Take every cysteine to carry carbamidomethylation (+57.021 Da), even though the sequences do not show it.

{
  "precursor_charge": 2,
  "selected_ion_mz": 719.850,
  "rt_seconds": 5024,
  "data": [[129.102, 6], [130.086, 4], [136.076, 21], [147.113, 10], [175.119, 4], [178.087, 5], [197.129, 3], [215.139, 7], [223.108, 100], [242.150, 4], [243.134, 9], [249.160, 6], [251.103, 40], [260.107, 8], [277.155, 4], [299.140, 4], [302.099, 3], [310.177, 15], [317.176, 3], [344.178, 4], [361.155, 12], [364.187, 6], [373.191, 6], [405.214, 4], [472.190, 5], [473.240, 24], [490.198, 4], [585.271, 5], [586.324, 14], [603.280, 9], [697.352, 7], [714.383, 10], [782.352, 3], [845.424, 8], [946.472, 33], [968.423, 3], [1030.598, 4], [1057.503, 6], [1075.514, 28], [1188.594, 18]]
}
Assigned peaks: 147.113 (y1), 310.177 (y2), 473.240 (y3), 586.324 (y4), 714.383 (y5), 845.424 (y6), 946.472 (y7), 1075.514 (y8), 1188.594 (y9), 251.103 (b2), 364.187 (b3), 129.102 (y1-H2O), 130.086 (y1-NH3), 697.352 (y5-NH3), 1057.503 (y8-H2O), 223.108 (a2), 215.139 (int(LE-CO)), 242.150 (int(QL)), 243.134 (int(LE)), 249.160 (int(YL-CO)), 260.107 (int(MQ)), 277.155 (int(YL)), 361.155 (int(TMQ)), 373.191 (int(MQL)), 405.214 (int(QLY)), 490.198 (int(ETMQ)), 136.076 (Y immonium)
Match: SYLETMQLYYK (99%)
Mods: none
Calculated monoisotopic mass: 1437.6850 Da
Bond coverage: 9 of 10

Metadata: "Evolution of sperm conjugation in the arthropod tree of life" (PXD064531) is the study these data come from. Sample details: organism: Cuerna striata; material: spermatostyles (pooled from several males); extract: SDS-PAGE gel slice, in-gel tryptic digest; fraction: gel slice 2. Enzymatic digestion was performed using trypsin. The mass spectrometer was Orbitrap Fusion Lumos.